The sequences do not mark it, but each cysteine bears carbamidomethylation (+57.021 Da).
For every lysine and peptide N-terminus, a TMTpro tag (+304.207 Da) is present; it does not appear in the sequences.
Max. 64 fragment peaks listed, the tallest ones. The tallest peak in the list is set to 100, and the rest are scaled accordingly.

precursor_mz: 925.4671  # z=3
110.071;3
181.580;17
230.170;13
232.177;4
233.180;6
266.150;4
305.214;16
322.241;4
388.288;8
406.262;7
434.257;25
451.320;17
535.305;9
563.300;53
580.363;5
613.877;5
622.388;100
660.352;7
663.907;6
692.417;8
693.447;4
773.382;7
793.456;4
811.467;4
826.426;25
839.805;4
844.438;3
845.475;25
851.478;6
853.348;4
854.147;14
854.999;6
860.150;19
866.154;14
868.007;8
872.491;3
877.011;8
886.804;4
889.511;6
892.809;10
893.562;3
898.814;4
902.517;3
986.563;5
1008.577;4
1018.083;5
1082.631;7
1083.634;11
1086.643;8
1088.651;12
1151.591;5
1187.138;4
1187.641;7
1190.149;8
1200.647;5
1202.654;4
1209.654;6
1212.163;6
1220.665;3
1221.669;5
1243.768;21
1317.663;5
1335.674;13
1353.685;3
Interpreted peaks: y1 (451.320) | y2 (580.363) | y3 (693.447) | y5 (893.562) | y8 (1243.768) | y8++ (622.388) | b1 (434.257) | b2 (563.300) | b3 (660.352) | y8-NH3++ (613.877) | y9-H3PO4++ (663.907) | y13-H3PO4++ (877.011) | b5-H3PO4 (826.426) | b8-H3PO4 (1151.591) | a1 (406.262) | a2 (535.305) | precursor-H3PO4+++ (892.809) | whole tag (305.214)
Proposed peptide: EEPPS(+79.97)PVETT(+79.97)PPRSLLEK
Estimated probability: 95%
PTMs: phosphorylation on S5 and phosphorylation on T10
Chemical formula: C104[13C]14H196N24[15N]4O43P2
Theoretical neutral mass: 2773.3837 Da
Bonds covered: 8 of 17
Organism: Mus musculus
Order taken from the database: P4-T10, P11-R13, S14-L15

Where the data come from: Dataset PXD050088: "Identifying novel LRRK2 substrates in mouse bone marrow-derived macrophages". The biological material was derived from Mus musculus. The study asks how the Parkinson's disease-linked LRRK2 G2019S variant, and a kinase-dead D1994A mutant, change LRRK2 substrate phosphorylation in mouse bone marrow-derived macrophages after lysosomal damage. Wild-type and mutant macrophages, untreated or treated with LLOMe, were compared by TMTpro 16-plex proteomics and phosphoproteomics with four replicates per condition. The sample: material: bone marrow-derived macrophages. Enzyme: trypsin. Instrument: Orbitrap Eclipse (fragmentation by HCD).